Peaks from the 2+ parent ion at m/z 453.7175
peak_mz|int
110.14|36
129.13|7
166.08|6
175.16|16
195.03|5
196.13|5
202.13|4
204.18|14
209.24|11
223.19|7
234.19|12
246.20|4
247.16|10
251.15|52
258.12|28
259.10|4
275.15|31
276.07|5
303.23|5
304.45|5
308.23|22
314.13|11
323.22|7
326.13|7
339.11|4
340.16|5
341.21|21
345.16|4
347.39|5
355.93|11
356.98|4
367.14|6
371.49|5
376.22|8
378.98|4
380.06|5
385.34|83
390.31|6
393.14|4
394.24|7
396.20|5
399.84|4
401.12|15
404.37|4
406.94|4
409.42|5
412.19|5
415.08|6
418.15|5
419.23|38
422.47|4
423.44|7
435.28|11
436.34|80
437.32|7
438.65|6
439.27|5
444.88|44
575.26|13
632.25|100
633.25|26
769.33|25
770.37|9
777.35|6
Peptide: HHGGGSAQR
Certainty: near certain
Mods: none
Source protein: Pre-rRNA-processing protein TSR1 homolog (Tsr1, Q5SWD9)
Taxon: Mus musculus
Stretches of unproven order: G4-A7
Interpreted peaks: y7 (632.25) | y8²⁺ (385.34) | precursor-H2O²⁺ (444.88) | b2 (275.15) | b2-NH3 or b6-H2O²⁺ (258.12) | y7 iso1 (633.25) | y8 (769.33) | y1 (175.16) | y6 (575.26) | b3-H2O (314.13) | a2 (247.16) | y8 iso1 (770.37) | y2 (303.23) | a5 (418.15)

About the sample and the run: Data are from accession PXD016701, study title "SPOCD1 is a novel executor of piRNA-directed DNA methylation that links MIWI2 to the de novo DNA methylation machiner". The sample is from Mus musculus. The sample: material: foetal testis; time: embryonic day 16.5; genotype: wild type; treatment: benzonase; extract: anti-HA immunoprecipitation. The digesting enzyme was trypsin. The instrument was Orbitrap Fusion Lumos, and the fragmentation method was HCD. Expect fragment mass errors of up to 0.5 m/z.